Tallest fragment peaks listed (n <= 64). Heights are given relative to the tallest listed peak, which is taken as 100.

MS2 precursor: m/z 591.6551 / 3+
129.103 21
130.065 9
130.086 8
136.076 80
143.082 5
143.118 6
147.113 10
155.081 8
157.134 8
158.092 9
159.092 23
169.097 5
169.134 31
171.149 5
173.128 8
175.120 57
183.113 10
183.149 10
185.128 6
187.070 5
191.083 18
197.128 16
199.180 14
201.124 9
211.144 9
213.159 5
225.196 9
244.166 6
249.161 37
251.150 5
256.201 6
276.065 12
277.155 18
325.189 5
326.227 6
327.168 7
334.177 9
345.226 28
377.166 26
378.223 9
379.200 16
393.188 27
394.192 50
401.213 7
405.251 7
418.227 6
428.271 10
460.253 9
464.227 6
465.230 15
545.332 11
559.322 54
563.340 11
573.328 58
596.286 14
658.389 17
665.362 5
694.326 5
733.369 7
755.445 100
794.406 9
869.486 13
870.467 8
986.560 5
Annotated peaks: 175.120 y1 +R; 345.226 y3 +AV; 460.253 y4 +D; 559.322 y5 +V; 658.389 y6 +V; 755.445 y7 +P; 378.223 y7^2+; 869.486 y8 +N; 277.155 b2 +LY; 334.177 b3 +G; 158.092 y1-NH3; 249.161 a2; 169.134 internal PV-CO; 173.128 internal SL-CO; 183.113 internal SL-H2O; 187.070 internal DA; 197.128 internal PV; 201.124 internal SL; 325.189 internal LNP; 136.076 imm(Y)
Best candidate: LYGVVGDSLNPVVDAVR
Estimated probability: 99%
Calculated mass: 1771.9468 Da
Mass error: -1.9 ppm
Explained intensity: 50%
Bond coverage: 9 of 16
From protein: Pyruvate dehydrogenase (Ubiquinone) (poxB, A0ABY3YVT6)
Residues: 22-38
Stretches of unproven order: L1-Y2, V4-L9, A15-V16

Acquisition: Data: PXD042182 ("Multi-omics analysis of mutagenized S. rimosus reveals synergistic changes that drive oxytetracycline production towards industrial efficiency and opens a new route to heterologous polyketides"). Species: Streptomyces rimosus subsp. rimosus. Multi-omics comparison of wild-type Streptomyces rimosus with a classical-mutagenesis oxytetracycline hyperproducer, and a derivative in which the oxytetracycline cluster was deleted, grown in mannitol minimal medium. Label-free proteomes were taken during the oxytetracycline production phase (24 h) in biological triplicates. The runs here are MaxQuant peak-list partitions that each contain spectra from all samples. Sample details: material: cells. Protein cleavage by trypsin. Recorded on Q Exactive HF. Note that fragments of known charge are reported as if singly charged.